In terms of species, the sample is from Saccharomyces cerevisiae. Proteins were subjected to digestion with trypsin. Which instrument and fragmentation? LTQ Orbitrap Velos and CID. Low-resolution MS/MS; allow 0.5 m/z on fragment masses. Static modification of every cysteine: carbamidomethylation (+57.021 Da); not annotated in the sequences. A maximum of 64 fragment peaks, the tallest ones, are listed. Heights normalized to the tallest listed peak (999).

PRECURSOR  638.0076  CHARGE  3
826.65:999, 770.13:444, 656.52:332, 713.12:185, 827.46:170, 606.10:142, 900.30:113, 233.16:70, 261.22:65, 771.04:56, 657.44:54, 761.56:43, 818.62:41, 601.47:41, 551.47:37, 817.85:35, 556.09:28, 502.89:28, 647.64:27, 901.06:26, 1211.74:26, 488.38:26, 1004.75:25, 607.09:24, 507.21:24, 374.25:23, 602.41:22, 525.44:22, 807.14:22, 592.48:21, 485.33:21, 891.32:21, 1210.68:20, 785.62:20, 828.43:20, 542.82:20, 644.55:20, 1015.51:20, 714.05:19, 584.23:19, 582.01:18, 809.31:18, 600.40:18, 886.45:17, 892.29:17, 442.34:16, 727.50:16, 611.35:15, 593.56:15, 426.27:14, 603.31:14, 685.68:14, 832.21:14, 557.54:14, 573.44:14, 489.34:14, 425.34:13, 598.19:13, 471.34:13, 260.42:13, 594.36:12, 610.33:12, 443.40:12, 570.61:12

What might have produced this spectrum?
- IFLNITPNITNWSHNK | 99%

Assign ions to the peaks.
485.33  y4
785.62  y6
1210.68  y10
606.10  y10(2+)
656.52  y11(2+)
713.12  y12(2+)
770.13  y13(2+)
900.30  y15(2+)
374.25  b3
488.38  b4
601.47  b5
233.16  a2
826.65  y14(2+) or b14(2+)

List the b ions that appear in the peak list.
b3, b4 and b5.

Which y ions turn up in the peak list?
y4, y6, y10, y11, y12, y13 and y15.

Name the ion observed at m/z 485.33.
The m/z 485.33 peak is y4, meaning the last 4 residues (SHNK), charge 1+.